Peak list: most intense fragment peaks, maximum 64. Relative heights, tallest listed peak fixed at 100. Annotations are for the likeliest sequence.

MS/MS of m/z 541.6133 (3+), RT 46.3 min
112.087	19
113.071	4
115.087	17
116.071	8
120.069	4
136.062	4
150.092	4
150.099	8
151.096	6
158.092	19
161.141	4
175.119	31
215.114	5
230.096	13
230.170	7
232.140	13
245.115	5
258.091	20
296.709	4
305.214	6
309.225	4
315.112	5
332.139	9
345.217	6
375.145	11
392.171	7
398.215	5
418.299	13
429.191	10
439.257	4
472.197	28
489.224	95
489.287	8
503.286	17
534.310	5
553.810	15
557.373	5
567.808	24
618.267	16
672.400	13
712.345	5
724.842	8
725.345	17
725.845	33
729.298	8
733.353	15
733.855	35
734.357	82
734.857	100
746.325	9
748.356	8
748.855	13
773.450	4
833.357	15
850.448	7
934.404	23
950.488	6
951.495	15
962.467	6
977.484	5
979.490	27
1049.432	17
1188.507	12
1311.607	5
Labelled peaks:
- y1, 175.119
- y2, 232.140
- y3, 392.171
- y4, 489.224
- y4 2+, 245.115
- y5, 618.267
- y6, 746.325
- y7, 833.357
- y8, 934.404
- y9, 1049.432
- b1, 418.299
- b3 2+, 345.217
- b5 2+, 439.257
- b6 2+, 503.286
- b7 2+, 567.808
- y1-NH3, 158.092
- y2-NH3, 215.114
- y3-NH3, 375.145
- y4-NH3, 472.197
- y6-NH3, 729.298
- y10-NH3, 1188.507
- b2-NH3, 557.373
- b3-NH3, 672.400
- b4-NH3, 773.450
- internal-PC[Carbamidomethyl]-CO, 230.096
- internal-PC[Carbamidomethyl], 258.091
- internal-PC[Carbamidomethyl]G, 315.112
- imm. R-NH3, 112.087
- whole tag, 305.214
What it could be:
* [TMTpro]-IRDTSQEPC[Carbamidomethyl]GR, 99%
Theoretical neutral mass: 1621.8167 Da
Precursor error: +0.8 ppm
Share of listed intensity explained: 47%
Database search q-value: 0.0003
Protein's organism: Homo sapiens

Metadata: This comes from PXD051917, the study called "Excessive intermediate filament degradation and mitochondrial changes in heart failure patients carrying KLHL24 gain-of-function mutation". Species sampled: Homo sapiens. Protein cleavage by trypsin. The mass spectrometer used was Orbitrap Exploris 480, with HCD as the fragmentation method.